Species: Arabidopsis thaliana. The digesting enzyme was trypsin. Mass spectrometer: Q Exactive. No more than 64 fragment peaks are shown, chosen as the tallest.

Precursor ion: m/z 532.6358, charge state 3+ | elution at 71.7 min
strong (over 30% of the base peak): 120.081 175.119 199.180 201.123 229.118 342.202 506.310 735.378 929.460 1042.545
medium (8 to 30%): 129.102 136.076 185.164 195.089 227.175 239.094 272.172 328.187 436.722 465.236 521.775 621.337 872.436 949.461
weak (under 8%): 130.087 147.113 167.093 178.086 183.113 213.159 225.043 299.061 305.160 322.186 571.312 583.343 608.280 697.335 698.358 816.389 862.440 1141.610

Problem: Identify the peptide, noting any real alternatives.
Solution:
1. ILDLVLGHNDALFR | 0.99

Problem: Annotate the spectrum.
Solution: 120.081: imm. F; 167.093: GH-28 internal; 175.119: y1; 185.164: LV-28 internal; 195.089: GH internal; 199.180: a2; 201.123: LD-28 internal; 213.159: LV internal; 227.175: b2; 229.118: LD internal; 305.160: y2-17; 322.186: y2; 328.187: DLV internal; 342.202: b3; 436.722: y7^2; 465.236: y8^2; 506.310: y4; 521.775: y9^2; 571.312: y10^2; 621.337: y5; 735.378: y6; 872.436: y7; 929.460: y8; 1042.545: y9; 1141.610: y10

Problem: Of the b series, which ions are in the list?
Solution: b2 and b3.

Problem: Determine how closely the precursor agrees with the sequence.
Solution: Compared with the calculated m/z (532.6350), the error amounts to +1.5 ppm.

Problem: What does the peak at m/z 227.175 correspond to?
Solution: mz=227.175; ion=b2; description=the first 2 residues (IL), charge 1+